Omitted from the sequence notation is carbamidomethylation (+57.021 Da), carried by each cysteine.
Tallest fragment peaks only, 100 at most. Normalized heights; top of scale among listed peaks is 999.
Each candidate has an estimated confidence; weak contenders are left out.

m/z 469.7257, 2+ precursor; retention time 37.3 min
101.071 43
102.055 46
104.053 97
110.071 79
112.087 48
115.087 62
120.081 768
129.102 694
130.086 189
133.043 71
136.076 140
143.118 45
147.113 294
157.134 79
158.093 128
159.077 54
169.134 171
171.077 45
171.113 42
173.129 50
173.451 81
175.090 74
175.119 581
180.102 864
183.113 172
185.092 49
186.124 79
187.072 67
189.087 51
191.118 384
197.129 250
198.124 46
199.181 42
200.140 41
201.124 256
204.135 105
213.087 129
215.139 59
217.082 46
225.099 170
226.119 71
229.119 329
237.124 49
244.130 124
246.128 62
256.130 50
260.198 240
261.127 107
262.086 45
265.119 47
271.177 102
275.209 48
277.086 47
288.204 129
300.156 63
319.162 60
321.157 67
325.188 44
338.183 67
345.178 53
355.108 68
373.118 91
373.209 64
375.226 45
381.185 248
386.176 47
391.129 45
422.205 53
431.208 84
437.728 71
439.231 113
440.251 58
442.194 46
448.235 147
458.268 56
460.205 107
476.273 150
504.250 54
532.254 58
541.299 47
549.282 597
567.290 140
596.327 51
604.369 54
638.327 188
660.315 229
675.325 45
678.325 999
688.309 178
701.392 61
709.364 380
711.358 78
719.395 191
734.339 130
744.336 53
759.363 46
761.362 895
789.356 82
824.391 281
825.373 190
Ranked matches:
#1 IM[Oxidation]ETCLR [99%]
Error: +0.8 ppm
Bond coverage: 5 of 6
Protein: HMGL-like protein (oadA, D5RB19)
Position in protein: 6-12
Species: Fusobacterium nucleatum
Precursor neutral mass: 937.437 Da
Stretches of unproven order: I1-M2
Ion assignments: 678.325 y5, 761.362 y6-CH4SO, 549.282 y4, 175.119 y1, 197.129 b2-CH4SO, 660.315 y5-H2O, 448.235 y3, 288.204 y2, 158.093 y1-NH3, 261.127 b2, 271.177 y2-NH3, 104.053 immonium M, 373.118 ETC-H2O internal, 431.208 y3-NH3, 437.728 precursor-CH4SO^2, 133.043 immonium C(cam), 532.254 y4-NH3, 112.087 immonium R-NH3, 102.055 immonium E, 391.129 ETC internal

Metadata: The sample is from Fusobacterium nucleatum subsp. nucleatum ATCC 23726. Digested with trypsin. Fragmentation: HCD; instrument: Orbitrap Fusion.